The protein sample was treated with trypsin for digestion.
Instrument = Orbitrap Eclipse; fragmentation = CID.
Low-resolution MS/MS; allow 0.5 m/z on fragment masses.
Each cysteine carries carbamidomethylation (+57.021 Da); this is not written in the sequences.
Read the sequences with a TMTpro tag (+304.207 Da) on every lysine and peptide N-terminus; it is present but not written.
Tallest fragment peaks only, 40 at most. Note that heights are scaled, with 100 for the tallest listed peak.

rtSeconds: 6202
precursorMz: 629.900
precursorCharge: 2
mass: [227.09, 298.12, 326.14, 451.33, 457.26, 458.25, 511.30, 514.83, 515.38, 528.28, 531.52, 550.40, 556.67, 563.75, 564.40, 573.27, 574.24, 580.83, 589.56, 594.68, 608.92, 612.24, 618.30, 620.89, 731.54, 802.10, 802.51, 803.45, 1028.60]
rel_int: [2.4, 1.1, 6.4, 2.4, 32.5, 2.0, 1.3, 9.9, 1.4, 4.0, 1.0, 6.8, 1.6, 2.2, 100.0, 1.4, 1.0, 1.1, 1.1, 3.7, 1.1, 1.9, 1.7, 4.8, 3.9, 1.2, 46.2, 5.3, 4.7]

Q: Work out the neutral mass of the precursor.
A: 1257.785 Da, found by subtracting 1.00728 from the m/z and multiplying the difference by 2.

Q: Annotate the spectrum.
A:
457.26,y4
528.28,y5
731.54,b4
802.51,b5
1028.60,b7
514.83,b7^2
620.89,parent-H2O^2
458.25,y4+i
803.45,b5+i

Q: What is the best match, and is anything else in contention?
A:
* IISLAPEVL (0.99)